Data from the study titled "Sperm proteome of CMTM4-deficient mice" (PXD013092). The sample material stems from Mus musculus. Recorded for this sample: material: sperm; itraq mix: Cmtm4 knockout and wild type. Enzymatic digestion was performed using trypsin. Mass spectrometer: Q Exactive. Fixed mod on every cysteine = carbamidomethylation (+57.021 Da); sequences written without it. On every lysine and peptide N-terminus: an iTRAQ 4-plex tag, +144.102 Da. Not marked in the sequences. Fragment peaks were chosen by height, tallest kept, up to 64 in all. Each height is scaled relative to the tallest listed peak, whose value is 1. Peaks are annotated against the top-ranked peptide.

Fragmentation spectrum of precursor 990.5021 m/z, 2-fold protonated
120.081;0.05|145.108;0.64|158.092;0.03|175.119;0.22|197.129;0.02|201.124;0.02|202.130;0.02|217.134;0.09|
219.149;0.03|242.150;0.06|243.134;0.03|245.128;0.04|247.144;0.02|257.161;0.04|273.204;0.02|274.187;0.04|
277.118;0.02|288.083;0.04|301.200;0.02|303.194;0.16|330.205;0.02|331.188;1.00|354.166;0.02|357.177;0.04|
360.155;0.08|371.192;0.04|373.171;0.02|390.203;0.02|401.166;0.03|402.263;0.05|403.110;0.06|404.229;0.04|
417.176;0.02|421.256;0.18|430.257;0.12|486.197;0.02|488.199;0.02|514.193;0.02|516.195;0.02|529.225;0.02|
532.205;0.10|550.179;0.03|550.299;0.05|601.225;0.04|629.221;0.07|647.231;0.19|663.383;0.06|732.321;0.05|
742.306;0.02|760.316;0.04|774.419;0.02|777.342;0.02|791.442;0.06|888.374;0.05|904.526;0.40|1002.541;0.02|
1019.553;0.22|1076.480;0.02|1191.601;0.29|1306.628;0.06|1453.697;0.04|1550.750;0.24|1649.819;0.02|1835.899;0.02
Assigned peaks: {"y1 +R": 175.12, "y2 +V": 274.19, "y3 +F": 421.26, "y4 +E": 550.30, "y5 +L": 663.38, "y6 +Q": 791.44, "y7 +I": 904.53, "y8 +D": 1019.55, "y10 +GD": 1191.60, "y11 +D": 1306.63, "y12 +F": 1453.70, "y13 +P": 1550.75, "y14 +V": 1649.82, "b1 +W": 331.19, "b2 +V": 430.26, "b8": 1076.48, "y1-17": 158.09, "y2-17": 257.16, "y3-17": 404.23, "y6-17": 774.42, "a1": 303.19, "a2": 402.26, "internal VP": 197.13, "internal PF-28": 217.13, "internal FV-28": 219.15, "internal IQ": 242.15, "internal LE": 243.13, "internal PF": 245.13, "internal FV": 247.14, "internal EF": 277.12, "internal DGD": 288.08, "internal DIQ": 357.18, "internal PFD": 360.16, "internal QLE": 371.19, "internal LEF": 390.20, "internal GDDI": 401.17, "internal DGDD": 403.11, "internal PFDG": 417.18, "internal PFDGD": 532.21, "internal PFDGDD": 647.23, "Imm-F": 120.08, "cleaved tag": 145.11}
Leading candidate: WVPFDGDDIQLEFVR
Match confidence: secure, 99%
Theoretical neutral mass: 1978.9911 Da | Intensity explained: 89% | Backbone bonds with an ion: 13 of 14 | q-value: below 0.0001 | From protein: Dolichyl-diphosphooligosaccharide--protein glycosyltransferase 48 kDa subunit (Ddost, O54734) | Location: 330-344 | Protein's organism: Mus musculus | Observed mass: 1978.990 Da